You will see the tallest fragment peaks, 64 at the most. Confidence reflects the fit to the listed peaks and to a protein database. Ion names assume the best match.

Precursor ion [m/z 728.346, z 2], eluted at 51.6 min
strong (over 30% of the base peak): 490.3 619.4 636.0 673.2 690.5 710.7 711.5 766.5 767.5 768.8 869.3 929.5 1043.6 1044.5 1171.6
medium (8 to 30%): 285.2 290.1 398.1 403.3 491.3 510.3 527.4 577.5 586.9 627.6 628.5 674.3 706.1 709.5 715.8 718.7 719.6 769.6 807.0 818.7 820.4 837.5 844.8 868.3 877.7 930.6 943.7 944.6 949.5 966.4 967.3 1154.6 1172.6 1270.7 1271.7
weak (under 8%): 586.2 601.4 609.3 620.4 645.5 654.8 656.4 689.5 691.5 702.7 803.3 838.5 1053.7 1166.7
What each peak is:
ion	m/z
y_2+	290.1
y_3+	403.3
y_4+	490.3
y_5+	619.4
y_6+	766.5
y_7+	929.5
y_8+	1043.6
y_9+	1171.6
y_9++	586.2
y_10+	1270.7
y_10++	636.0
b_3+	285.2
b_5+	527.4
b_6+	690.5
b_7+	837.5
b_8+	966.4
b_9+	1053.7
b_10+	1166.7
y_5-H2O+	601.4
y_9-NH3+	1154.6
b_5-NH3+	510.3
b_7-NH3+	820.4
b_8-NH3+	949.5
prec-H2O++	719.6
y_4+ M+1	491.3
y_5+ M+1	620.4
b_6+ M+1	691.5
y_6+ M+1	767.5
y_7+ M+1	930.6
b_8+ M+1	967.3
y_8+ M+1	1044.5
y_9+ M+1	1172.6
y_10+ M+1	1271.7
Leading candidate: GQVQNYFESIDR
Probability correct: 99%
Modified residues: none; Elemental formula: C63H94N18O22; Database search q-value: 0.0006; Taxon: Butyrivibrio fibrisolvens; Neutral mass: 1454.677 Da; Order taken from the database: G1-Q2, D11-R12

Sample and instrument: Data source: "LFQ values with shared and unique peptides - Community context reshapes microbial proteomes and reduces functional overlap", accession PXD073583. Conditions of this sample: medium: YCFA medium. The sample was digested using trypsin. Precursor fragmentation: CID. Fragment tolerance: 0.5 m/z.